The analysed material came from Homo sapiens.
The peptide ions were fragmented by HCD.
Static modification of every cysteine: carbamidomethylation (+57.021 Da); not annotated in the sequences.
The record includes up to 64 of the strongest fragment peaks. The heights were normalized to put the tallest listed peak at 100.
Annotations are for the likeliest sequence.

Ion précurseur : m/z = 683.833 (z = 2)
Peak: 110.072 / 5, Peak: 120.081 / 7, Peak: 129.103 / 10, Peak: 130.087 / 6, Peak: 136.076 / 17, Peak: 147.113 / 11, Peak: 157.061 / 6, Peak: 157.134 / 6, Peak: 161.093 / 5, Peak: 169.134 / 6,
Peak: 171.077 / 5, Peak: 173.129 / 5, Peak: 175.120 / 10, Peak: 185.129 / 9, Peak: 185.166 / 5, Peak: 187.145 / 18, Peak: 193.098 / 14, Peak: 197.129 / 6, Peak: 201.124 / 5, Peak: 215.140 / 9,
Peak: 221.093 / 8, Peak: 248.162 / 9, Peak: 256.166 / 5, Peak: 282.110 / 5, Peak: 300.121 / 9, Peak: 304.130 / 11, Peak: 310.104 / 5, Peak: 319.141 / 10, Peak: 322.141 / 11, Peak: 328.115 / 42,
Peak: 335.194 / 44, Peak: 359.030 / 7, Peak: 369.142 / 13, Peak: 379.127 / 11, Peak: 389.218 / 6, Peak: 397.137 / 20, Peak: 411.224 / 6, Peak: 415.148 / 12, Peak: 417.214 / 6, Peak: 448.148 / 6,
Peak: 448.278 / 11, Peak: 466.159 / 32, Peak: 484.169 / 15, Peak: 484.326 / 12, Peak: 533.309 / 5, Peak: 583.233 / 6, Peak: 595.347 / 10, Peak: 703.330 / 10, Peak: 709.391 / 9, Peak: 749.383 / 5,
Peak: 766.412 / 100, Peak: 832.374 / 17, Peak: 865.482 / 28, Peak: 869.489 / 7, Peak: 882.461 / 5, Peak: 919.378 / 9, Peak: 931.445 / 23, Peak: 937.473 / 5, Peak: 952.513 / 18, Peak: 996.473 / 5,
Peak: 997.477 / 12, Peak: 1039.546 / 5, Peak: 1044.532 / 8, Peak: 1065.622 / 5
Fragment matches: 120.081 [immonium F], 129.103 [y1-18], 130.087 [y1-17], 147.113 [y1], 173.129 [internal IS-28], 201.124 [internal IS], 248.162 [y2], 300.121 [a3], 310.104 [b3-18], 319.141 [internal GNF], 328.115 [b3], 335.194 [y3], 397.137 [b4-18], 415.148 [b4], 448.278 [y4], 484.169 [b5-18], 583.233 [b6-18], 595.347 [y5], 709.391 [y6], 749.383 [y7-17], 766.412 [y7], 865.482 [y8], 919.378 [b9], 952.513 [y9], 1039.546 [y10]
Assignment: [Gln->pyro-Glu]-QDTSSVGNFISTK
Assignment confidence: 99%
Alternatives: none
PTMs: cyclisation to pyroglutamate on the N-terminus; Molecular formula: C58H91N15O23; Bond coverage: 10 of 12; Species: Homo sapiens; Neutral mass: 1365.651 Da